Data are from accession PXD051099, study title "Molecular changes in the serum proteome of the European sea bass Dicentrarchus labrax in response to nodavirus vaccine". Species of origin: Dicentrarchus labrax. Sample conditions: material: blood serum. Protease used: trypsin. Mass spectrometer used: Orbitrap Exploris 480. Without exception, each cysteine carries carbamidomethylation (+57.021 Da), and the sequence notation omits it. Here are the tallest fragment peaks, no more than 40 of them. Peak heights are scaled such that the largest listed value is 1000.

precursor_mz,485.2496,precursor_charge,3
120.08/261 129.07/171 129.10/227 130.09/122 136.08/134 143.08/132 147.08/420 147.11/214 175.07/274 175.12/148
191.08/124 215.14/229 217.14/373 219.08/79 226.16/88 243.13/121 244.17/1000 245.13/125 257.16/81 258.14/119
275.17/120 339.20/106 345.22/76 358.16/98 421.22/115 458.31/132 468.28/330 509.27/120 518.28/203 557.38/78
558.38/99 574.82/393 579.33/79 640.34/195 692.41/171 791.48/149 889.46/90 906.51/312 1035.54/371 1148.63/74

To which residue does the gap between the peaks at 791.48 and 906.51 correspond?
Taking the difference yields 115.03, in agreement with aspartate (D), residue mass 115.03.

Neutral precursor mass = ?
1452.727 Da, found by subtracting 1.00728 from the m/z and multiplying the difference by 3.

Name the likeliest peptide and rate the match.
1. SSMLEDVLRFEK [99%]

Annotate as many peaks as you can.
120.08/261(immonium F) 129.07/171(?) 129.10/227(y1-H2O) 130.09/122(y1-NH3) 136.08/134(?) 143.08/132(?) 147.08/420(a2) 147.11/214(y1) 175.07/274(b2) 175.12/148(?)
191.08/124(internal SM-CO) 215.14/229(internal LE-CO) 217.14/373(internal ML-CO) 219.08/79(internal SM) 226.16/88(?) 243.13/121(internal LE) 244.17/1000(?) 245.13/125(internal ML) 257.16/81(?) 258.14/119(y2-H2O)
275.17/120(?) 339.20/106(?) 345.22/76(?) 358.16/98(internal LED) 421.22/115(?) 458.31/132(?) 468.28/330(?) 509.27/120(y8-H2O²⁺) 518.28/203(y8²⁺) 557.38/78(?)
558.38/99(?) 574.82/393(y9²⁺) 579.33/79(y4) 640.34/195(y10²⁺) 692.41/171(y5) 791.48/149(y6) 889.46/90(?) 906.51/312(y7) 1035.54/371(y8) 1148.63/74(y9)